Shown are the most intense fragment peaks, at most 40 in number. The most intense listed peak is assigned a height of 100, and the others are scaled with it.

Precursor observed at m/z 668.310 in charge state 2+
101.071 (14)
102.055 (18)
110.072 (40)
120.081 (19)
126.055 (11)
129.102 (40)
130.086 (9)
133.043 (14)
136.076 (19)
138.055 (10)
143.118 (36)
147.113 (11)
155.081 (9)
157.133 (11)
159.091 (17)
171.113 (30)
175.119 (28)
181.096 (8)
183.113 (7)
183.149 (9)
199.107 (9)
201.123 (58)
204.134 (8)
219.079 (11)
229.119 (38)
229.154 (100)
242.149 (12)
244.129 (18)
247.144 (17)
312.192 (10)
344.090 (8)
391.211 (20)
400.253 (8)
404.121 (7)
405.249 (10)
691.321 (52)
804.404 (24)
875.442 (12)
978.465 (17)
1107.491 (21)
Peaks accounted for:
* 175.119 = y1 +R
* 391.211 = y3 +LC
* 691.321 = y6 +GQD
* 804.404 = y7 +L
* 875.442 = y8 +A
* 1107.491 = y10 +EC
* 229.119 = b2 +VE
* 201.123 = a2
* 242.149 = ALG internal
* 101.071 = immonium Q
* 102.055 = immonium E
What it could be:
1. VEECALGQDLCR (confidence 99%)
Backbone bonds with an ion: 6 of 11
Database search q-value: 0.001
Protein match: Urokinase plasminogen activator surface receptor (PLAUR, Q03405)
Organism: Homo sapiens
Measured neutral mass: 1334.605 Da
Residues whose order the peaks leave open: V1-E2, E3-C4, G7-D9, L10-C11

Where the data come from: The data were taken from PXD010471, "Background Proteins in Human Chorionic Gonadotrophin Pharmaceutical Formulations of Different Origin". Sample origin: Homo sapiens. Digested with trypsin. These are HCD spectra acquired on Q Exactive.